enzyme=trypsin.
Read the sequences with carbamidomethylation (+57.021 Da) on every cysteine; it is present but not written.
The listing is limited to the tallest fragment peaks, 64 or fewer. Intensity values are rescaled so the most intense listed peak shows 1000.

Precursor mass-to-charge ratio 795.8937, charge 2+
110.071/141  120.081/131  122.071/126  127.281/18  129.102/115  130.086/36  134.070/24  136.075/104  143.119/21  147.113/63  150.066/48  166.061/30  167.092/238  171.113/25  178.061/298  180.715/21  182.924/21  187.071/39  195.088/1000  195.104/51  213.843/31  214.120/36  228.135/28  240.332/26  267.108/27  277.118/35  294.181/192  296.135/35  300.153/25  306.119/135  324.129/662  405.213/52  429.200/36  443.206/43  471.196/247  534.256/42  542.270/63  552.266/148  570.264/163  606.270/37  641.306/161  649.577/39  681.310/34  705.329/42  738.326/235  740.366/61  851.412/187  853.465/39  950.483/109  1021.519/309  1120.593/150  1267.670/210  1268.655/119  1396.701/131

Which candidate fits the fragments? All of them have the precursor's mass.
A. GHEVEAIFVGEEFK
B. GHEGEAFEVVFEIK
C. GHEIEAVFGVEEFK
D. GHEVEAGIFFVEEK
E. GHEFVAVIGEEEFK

Choice E, GHEFVAVIGEEEFK. In terms of matched b and y ions, the counts are 7 for A, 5 for B, 7 for C, 5 for D and 18 for E.

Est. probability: 99%
Fragment ions:
y1: 147.113
y2: 294.181
y4: 552.266
y5: 681.310
y6: 738.326
y7: 851.412
y8: 950.483
y9: 1021.519
y10: 1120.593
y11: 1267.670
y12: 1396.701
b2: 195.088
b3: 324.129
b4: 471.196
b5: 570.264
b6: 641.306
b7: 740.366
b8: 853.465
y1-18: 129.102
y1-17: 130.086
y3-18: 405.213
y4-18: 534.256
b3-18: 306.119
a2: 167.092
a3: 296.135
a4: 443.206
a5: 542.270
VA-28 internal: 143.119
VA internal: 171.113
GE internal: 187.071
HE internal: 267.108
EF internal: 277.118
IGE internal: 300.153
IGEE internal: 429.200
immonium H: 110.071
immonium F: 120.081